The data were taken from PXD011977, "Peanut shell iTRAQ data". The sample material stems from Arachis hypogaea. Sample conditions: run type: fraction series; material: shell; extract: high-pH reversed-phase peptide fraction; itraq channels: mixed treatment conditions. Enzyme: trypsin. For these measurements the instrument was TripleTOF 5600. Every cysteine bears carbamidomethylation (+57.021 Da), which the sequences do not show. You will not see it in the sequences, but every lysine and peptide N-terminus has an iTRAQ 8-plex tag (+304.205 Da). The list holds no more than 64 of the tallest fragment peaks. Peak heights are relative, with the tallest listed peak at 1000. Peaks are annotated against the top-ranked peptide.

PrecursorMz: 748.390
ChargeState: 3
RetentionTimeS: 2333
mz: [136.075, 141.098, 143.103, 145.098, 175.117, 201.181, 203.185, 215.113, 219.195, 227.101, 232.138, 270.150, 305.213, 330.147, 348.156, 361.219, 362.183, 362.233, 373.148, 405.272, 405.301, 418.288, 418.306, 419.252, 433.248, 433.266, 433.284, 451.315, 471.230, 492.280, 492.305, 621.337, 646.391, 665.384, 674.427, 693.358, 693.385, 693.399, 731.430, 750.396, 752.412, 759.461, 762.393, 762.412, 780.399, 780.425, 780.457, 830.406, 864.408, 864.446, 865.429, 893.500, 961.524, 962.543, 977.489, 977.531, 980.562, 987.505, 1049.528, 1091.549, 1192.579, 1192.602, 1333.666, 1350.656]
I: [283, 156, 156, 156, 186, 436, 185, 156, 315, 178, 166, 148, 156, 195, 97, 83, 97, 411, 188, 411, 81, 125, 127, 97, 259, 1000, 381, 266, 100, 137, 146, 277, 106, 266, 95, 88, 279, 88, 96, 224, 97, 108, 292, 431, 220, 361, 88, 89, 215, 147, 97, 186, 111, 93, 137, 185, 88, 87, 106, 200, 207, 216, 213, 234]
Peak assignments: y1 at 175.117, y2 at 232.138, y5 at 621.337, y7 at 864.408, y8 at 977.489, y9 at 1091.549, y10 at 1192.602, y12 at 1350.656, b1 at 362.233, b2 at 433.266, b4 at 693.385, b5 at 780.425, b6 at 893.500, y2-NH3 at 215.113, y3-NH3 at 362.183, b5-H2O at 762.412, b7-H2O at 962.543, a2 at 405.272, int. PYS at 348.156, immonium Y at 136.075, tag ion at 305.213
Putative IDs:
1. GAPYSISATNLNEELFGR: 99%
Modified residues: only the fixed ones; Chemical formula: C92[13C]7H155N26[15N]O32; Calculated mass: 2242.1537 Da; Intensity explained: 44%; Cleavages seen: 12 of 17; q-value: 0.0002; Protein's organism: Arachis hypogaea; Observed mass: 2242.148 Da